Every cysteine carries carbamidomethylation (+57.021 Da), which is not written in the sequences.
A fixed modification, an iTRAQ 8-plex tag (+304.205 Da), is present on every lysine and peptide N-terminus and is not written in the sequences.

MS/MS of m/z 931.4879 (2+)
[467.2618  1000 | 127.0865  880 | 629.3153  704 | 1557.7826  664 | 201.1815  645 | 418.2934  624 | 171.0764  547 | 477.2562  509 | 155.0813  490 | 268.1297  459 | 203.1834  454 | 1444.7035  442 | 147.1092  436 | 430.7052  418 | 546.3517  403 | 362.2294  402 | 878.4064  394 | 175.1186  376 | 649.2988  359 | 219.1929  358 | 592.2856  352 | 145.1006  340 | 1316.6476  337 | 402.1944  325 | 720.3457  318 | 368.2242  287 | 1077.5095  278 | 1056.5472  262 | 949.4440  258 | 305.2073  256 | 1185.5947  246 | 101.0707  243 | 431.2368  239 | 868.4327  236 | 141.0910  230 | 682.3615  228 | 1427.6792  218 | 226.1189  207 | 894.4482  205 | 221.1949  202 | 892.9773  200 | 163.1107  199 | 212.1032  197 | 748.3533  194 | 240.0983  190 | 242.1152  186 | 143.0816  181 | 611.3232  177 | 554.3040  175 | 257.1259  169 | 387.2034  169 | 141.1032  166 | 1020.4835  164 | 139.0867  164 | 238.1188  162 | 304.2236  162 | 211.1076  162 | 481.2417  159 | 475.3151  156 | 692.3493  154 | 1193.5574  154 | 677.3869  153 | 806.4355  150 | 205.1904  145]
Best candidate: LQMEQQQQLQQR
Confidence: high, 99%
PTMs: only the fixed ones; Calculated mass: 1860.9783 Da; Intensity explained: 19%; Protein: Mitochondrial import receptor subunit TOM22 homolog (TOMM22, A0A452G6X3); Position in protein: 106-117; Species: Capra hircus; Neutral mass: 1860.961 Da; Order not fixed by the main ion series: Q5-L9
Marked peaks: 101.0707 [imm. Q] | 175.1186 [y(1)+] | 418.2934 [b(1)+] | 431.2368 [y(3)+] | 546.3517 [b(2)+] | 677.3869 [b(3)+] | 806.4355 [b(4)+] | 1056.5472 [y(8)+] | 1185.5947 [y(9)+] | 1316.6476 [y(10)+] | 1427.6792 [y(11)-NH3+] | 1444.7035 [y(11)+]

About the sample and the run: The sample derives from Capra hircus. Sample details: strain: Anhui white goat; material: ovary; itraq mix: prepubertal and pubertal ovaries. The proteins underwent trypsin digestion. The measurements were made on Q Exactive HF.